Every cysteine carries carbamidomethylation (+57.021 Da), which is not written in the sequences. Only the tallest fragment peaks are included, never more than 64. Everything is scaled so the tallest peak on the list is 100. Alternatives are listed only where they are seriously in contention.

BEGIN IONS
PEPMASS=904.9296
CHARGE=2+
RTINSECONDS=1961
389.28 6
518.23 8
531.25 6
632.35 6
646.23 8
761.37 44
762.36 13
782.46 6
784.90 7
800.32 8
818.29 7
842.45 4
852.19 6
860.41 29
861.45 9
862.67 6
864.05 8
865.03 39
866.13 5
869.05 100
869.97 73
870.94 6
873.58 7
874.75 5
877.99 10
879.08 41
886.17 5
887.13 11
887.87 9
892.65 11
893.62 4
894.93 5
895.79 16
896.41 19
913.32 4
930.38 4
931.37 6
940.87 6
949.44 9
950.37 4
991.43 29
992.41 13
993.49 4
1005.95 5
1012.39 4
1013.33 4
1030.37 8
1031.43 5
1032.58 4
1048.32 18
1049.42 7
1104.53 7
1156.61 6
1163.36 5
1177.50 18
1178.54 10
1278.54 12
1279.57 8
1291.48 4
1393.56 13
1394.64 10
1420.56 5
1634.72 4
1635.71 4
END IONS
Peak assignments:
389.28 y3
518.23 y4
531.25 b5
632.35 b6
646.23 y5
761.37 y6
762.36 y6 M+1
800.32 b7-H2O
818.29 b7
842.45 y7-H2O
860.41 y7
861.45 y7 M+1
895.79 parent-H2O(2+)
931.37 b8-H2O
949.44 b8
950.37 b8 M+1
991.43 y8
992.41 y8 M+1
1030.37 b9-H2O
1048.32 b9
1049.42 b9 M+1
1163.36 b10
1177.50 y9
1178.54 y9 M+1
1278.54 y10
1279.57 y10 M+1
1291.48 b11
1393.56 y11
1394.64 y11 M+1
1420.56 b12
1634.72 b14
1635.71 b14 M+1
Possible sequences:
* STNLDTWMVDQETIR, high
Molecular formula: C76H121N21O28S
Mass error: +2.0 ppm
Intensity explained: 44%
Backbone bonds with an ion: 10 of 14
Organism: Eubacterium limosum
Observed mass: 1807.845 Da
Stretches of unproven order: S1-L4, T13-I14

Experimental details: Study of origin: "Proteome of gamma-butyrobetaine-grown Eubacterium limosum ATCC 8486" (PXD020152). The sample under study is from Eubacterium limosum. Experimental condition: strain: ATCC 8486; genome: CP019962.1; material: cells; treatment: gamma-butyrobetaine as growth substrate; dose: 50 mM; medium: defined anaerobic low salt medium. Digestion enzyme: trypsin. Spectra were acquired on Orbitrap Fusion. MS2 resolution: low (0.5 m/z tolerance).